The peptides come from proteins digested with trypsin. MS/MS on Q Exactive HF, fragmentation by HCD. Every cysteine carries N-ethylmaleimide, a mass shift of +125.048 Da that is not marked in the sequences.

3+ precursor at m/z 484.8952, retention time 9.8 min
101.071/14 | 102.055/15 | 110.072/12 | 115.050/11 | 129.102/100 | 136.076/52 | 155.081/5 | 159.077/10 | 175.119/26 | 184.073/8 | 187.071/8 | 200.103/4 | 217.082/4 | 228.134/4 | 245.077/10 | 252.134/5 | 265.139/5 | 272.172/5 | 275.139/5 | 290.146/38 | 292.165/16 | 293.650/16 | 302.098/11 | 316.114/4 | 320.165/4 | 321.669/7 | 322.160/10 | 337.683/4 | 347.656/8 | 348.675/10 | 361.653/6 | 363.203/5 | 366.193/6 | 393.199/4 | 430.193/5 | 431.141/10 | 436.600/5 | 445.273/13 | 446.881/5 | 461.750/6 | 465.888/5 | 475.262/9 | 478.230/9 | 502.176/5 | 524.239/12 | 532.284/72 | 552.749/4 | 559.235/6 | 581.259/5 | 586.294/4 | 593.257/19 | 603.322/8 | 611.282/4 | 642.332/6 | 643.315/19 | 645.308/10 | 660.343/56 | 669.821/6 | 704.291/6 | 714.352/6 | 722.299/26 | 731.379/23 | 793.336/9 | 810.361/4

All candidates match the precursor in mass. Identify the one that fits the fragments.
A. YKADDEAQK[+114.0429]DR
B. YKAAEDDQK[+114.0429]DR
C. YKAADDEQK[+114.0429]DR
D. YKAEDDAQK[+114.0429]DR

Answer: A
b and y ion matches: 15 for A, 9 for B, 10 for C and 13 for D.

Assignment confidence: 99%
Assignments: {"101.071": "imm(Q)", "102.055": "imm(E)", "136.076": "imm(Y)", "159.077": "internal-AD-CO", "175.119": "y(1)", "187.071": "internal-AD", "200.103": "internal-AQ", "217.082": "internal-DE-CO", "245.077": "internal-DE", "275.139": "b(2)-NH3", "290.146": "y(2)", "292.165": "b(2)", "302.098": "internal-ADD", "316.114": "internal-DEA", "321.669": "y(4)-H2O(2+)", "322.160": "y(4)-NH3(2+)", "361.653": "b(6)(2+)", "363.203": "b(3)", "366.193": "y(5)(2+)", "430.193": "internal-KADD", "431.141": "internal-ADDE", "478.230": "b(4)", "532.284": "y(3)", "581.259": "y(9)(2+)", "593.257": "b(5)", "642.332": "y(4)-H2O", "643.315": "y(4)-NH3", "645.308": "y(10)(2+)", "660.343": "y(4)", "704.291": "b(6)-H2O", "714.352": "y(5)-NH3", "722.299": "b(6)", "731.379": "y(5)", "793.336": "b(7)"}